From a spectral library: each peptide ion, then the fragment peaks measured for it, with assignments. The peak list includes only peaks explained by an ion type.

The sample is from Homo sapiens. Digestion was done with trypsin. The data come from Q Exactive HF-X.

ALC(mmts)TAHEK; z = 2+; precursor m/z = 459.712
110.07 : 999 "immonium H"
129.10 : 801 "y_1-18"
130.09 : 359 "y_1-17"
147.11 : 545 "y_1"
157.13 : 936 "a_2"
185.13 : 197 "b_2"
258.14 : 212 "y_2-18"
276.15 : 49 "y_2"
310.15 : 54 "internal TAH"
338.15 : 56 "internal AHE"
413.21 : 180 "y_3"
484.25 : 72 "y_4"
585.30 : 92 "y_5"
734.30 : 239 "y_6"
Confidence: 99%

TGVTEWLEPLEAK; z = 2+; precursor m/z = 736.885
218.15 : 404 "y_2"
258.14 : 402 "b_3"
557.33 : 742 "y_5"
686.37 : 999 "y_6"
799.46 : 551 "y_7"
985.53 : 891 "y_8"
1114.58 : 514 "y_9"
1215.61 : 831 "y_10"
Confidence: 99%

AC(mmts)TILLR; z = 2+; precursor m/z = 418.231
112.09 : 58 "immonium R-17"
158.09 : 252 "y_1-17"
175.12 : 999 "y_1"
187.14 : 567 "internal TI-28"
193.05 : 361 "a_2"
197.13 : 66 "internal TI-18"
199.18 : 348 "internal IL-28"
215.14 : 237 "internal TI"
221.04 : 78 "b_2"
227.18 : 229 "internal IL"
271.17 : 356 "y_2-17"
288.20 : 272 "y_2"
384.26 : 143 "y_3-17"
401.29 : 819 "y_3"
514.37 : 338 "y_4"
615.42 : 265 "y_5"
Confidence: 99%